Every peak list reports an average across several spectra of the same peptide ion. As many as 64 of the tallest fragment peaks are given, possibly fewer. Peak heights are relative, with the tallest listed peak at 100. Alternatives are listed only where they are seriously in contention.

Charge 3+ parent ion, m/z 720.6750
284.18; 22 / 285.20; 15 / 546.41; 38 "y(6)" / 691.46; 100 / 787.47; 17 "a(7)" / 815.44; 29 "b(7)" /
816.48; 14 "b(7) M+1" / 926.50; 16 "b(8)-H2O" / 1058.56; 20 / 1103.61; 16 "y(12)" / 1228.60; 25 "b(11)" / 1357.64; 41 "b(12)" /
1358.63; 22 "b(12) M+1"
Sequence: GYDVHGWELGNELSGSGVGAR
Reliability: strong
Theoretical neutral mass: 2159.0032 Da; Matched intensity: 58%; Bond coverage: 5 of 20; Residues the ladder does not order: G1-W7, E8-L9, G10-N11, L13-G15, S16-R21

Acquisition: Sampled organism(s): Zea mays. Peptide fragmentation: HCD. MS2 resolution: low (0.5 m/z tolerance).